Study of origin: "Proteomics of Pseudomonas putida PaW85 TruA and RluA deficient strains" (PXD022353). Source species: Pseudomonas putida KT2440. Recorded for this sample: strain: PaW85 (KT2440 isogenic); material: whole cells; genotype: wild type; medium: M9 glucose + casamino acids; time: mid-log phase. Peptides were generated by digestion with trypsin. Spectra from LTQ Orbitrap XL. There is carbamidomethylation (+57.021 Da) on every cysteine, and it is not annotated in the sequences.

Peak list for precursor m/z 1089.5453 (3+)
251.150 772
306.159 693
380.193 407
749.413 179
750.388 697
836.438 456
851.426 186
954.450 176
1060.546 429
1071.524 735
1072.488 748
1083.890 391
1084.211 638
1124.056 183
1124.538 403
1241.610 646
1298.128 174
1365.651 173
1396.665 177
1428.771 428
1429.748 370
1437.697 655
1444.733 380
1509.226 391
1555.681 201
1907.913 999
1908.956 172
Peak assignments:
ion	m/z
y7	749.413
y8 +S	836.438
y10 +SH	1060.546
y14	1555.681
b2 +LH	251.150
b3 +E	380.193
b7	851.426
b13++	750.388
b26-H2O++	1437.697
p-NH3+++	1083.890
Peptide call: LHETLQELGHLDLIVCGFMSHSSVSTTVR - 85%; alternatively none of these - 15%
PTMs: only the fixed ones
Formula: C141H228N40O45S2
Precursor mass error: -2.5 ppm
Cleavages seen: 8 of 28
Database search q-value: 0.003
Organism: Pseudomonas putida